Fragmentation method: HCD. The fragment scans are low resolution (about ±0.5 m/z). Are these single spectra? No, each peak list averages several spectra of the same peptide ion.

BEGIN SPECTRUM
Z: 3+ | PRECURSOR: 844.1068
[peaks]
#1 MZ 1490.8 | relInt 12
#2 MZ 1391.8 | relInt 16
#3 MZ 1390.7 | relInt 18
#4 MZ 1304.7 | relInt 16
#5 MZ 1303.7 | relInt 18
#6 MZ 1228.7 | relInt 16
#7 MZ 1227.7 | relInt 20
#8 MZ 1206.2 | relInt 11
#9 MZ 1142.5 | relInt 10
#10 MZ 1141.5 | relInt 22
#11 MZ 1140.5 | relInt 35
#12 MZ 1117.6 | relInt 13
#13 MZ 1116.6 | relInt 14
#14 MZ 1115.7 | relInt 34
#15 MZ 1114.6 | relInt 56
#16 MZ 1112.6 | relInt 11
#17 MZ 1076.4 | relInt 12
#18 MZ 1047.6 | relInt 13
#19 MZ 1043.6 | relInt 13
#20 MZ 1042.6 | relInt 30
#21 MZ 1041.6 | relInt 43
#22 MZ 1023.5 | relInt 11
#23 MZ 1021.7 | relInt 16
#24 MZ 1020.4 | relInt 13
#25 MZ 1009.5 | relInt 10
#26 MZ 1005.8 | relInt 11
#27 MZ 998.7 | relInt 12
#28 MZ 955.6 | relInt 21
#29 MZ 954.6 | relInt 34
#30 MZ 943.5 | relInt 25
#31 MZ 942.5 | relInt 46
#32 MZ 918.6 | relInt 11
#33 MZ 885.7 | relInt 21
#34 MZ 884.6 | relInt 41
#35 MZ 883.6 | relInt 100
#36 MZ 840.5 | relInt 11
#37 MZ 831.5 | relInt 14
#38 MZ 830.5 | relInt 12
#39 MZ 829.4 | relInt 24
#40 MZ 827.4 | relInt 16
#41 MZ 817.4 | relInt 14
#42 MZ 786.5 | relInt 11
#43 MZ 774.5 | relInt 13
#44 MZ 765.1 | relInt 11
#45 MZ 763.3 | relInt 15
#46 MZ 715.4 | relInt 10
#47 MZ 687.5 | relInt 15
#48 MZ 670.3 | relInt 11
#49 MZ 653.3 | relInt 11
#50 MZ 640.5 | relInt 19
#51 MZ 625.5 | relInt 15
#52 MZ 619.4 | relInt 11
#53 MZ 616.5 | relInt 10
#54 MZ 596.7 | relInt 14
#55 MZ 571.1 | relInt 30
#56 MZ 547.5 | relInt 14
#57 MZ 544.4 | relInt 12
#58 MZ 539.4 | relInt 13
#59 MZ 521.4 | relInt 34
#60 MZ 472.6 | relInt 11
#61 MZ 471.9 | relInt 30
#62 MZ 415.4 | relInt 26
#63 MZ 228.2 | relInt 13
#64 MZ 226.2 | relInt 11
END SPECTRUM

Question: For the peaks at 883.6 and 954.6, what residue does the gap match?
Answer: A residue mass of 71.0, that of alanine (A), matches the observed gap of 71.0.

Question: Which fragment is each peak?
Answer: 415.4 [b7++] | 471.9 [b8++] | 521.4 [b9++] | 571.1 [b10++] | 687.5 [y6+] | 786.5 [y7+] | 829.4 [b7+] | 830.5 [b7+ isotope] | 883.6 [y8+] | 884.6 [y8+ isotope] | 942.5 [b8+] | 943.5 [b8+ isotope] | 954.6 [y9+] | 955.6 [y9+ isotope] | 1023.5 [b9-H2O+] | 1041.6 [b9+] | 1042.6 [b9+ isotope] | 1112.6 [a10+ or b20-H2O++] | 1114.6 [y10+] | 1115.7 [y10+ isotope] | 1140.5 [b10+] | 1141.5 [b10+ isotope] | 1227.7 [y11+] | 1228.7 [y11+ isotope] | 1303.7 [b11+] | 1304.7 [b11+ isotope] | 1390.7 [y12+] | 1391.8 [y12+ isotope]

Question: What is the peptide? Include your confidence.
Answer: HFMQNNGIVVYLC[Carbamidomethyl]APVSVLVNR
P(correct): 0.99

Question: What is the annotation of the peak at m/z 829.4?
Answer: The identity of the m/z 829.4 peak is b7+: the first 7 residues (HFMQNNG), charge 1+.